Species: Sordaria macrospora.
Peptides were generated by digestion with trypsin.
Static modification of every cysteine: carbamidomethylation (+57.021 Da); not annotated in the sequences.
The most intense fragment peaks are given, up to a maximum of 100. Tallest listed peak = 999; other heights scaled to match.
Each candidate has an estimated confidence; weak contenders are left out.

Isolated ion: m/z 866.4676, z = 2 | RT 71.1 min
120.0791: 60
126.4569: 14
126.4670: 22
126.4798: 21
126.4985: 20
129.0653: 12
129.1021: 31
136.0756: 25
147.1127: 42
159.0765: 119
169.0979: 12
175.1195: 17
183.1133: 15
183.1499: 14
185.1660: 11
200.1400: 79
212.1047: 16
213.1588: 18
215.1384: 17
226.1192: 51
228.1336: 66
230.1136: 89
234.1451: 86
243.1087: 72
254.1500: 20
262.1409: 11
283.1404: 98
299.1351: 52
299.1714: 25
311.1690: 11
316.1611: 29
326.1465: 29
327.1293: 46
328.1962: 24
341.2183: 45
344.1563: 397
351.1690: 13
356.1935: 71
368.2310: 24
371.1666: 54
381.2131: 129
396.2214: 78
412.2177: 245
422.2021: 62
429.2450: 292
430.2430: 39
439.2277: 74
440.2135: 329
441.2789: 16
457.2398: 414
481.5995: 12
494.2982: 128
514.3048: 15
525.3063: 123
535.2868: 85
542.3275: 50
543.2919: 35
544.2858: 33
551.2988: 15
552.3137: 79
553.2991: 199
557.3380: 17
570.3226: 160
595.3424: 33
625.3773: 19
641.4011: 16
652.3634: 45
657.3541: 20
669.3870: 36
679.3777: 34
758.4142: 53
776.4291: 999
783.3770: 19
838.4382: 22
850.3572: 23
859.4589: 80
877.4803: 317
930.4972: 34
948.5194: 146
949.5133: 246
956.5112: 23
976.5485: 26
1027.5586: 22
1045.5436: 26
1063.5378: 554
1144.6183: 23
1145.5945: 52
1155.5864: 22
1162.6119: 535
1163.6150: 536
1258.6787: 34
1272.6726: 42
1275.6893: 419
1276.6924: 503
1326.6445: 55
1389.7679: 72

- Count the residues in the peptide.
  It contains 17 residues.

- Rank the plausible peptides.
  TGANILVDATPGQLFSK
Est. probability: 99%

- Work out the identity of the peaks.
  776.4291 y7 | 1063.5378 y10 | 1163.6150 y11 M+1 | 1162.6119 y11 | 1276.6924 y12 M+1 | 1275.6893 y12 | 457.2398 b5 | 344.1563 b4 | 440.2135 b5-NH3 | 877.4803 y8 | 429.2450 a5 | 553.2991 b6-NH3 | 570.3226 b6 | 948.5194 y9 | 381.2131 y3 | 494.2982 y4 | 159.0765 b2 | 283.1404 int PGQ | 230.1136 b3 | 234.1451 y2 | 859.4589 y8-H2O | 552.3137 b6-H2O | 200.1400 int NI-CO | 396.2214 int PGQL | 439.2277 b5-H2O | 243.1087 int GAN | 356.1935 int GANI | 228.1336 int NI | 120.0791 F immonium | 758.4142 y7-H2O | 1145.5945 y11-NH3 | 542.3275 a6 | 327.1293 b4-NH3 | 652.3634 b7-NH3 | 341.2183 int NIL | 147.1127 y1 | 669.3870 b7 | 543.2919 int PGQLF | 930.4972 y9-H2O | 1258.6787 y12-NH3 | 679.3777 y6 | 129.1021 y1-H2O | 316.1611 a4 | 326.1465 b4-H2O | 299.1714 int ANI | 956.5112 b10 | 838.4382 b9-NH3 | 213.1588 int LV | 212.1047 b3-H2O | 641.4011 a7 | 129.0653 int GA | 185.1660 int LV-CO

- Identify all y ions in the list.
  y1, y2, y3, y4, y6, y7, y8, y9, y10, y11 and y12.

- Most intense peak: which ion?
  m/z 776.4291 is due to y7, that is, the last 7 residues (PGQLFSK), charge 1+.

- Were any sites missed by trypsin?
  It has none.